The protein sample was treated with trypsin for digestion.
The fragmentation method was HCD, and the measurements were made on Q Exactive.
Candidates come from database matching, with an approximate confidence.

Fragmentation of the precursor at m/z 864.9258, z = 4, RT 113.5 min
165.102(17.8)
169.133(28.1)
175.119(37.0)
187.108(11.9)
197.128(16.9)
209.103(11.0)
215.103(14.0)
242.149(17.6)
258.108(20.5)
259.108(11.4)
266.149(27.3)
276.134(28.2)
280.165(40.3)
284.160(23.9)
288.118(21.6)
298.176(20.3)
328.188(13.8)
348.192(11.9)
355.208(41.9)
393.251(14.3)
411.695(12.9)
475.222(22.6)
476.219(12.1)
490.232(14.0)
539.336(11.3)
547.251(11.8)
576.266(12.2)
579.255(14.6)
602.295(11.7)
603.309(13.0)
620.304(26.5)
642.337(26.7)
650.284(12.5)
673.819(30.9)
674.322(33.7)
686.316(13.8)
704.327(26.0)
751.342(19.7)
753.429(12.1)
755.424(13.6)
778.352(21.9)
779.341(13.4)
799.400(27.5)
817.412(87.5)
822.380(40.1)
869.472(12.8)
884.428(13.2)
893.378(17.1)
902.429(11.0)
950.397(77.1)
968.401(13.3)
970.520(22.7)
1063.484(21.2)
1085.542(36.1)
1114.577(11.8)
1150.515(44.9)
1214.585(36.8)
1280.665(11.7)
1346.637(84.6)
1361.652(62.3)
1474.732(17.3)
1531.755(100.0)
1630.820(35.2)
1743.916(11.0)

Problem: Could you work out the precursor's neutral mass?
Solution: From (m/z − 1.00728) × 4 we get 3455.674 Da.

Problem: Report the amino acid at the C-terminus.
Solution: Lysine (K)

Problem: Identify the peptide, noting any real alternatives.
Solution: FQSSAVMALQEASEAYLVGLFEDTNLCAIHAK 0.99

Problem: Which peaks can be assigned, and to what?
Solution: y14 at 1531.755 | y12 at 1361.652 | y3 at 355.208 | b8 at 822.380 | y11 at 1214.585 | y10 at 1085.542 | y15 at 1630.820 | b2 at 276.134 | y6 at 642.337 | b6 at 620.304 | y9 at 970.520 | internal EAS at 288.118 | b7 at 751.342 | y13 at 1474.732 | y7 at 755.424 | y8 at 869.472 | internal AYL at 348.192 | b6-18 at 602.295 | b2-17 at 259.108 | y5 at 539.336 | y16 at 1743.916

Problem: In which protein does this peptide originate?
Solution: Histone H3 (H3c13, A6KLN8), residues 85 to 116.

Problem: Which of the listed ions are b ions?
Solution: b2, b6, b7 and b8.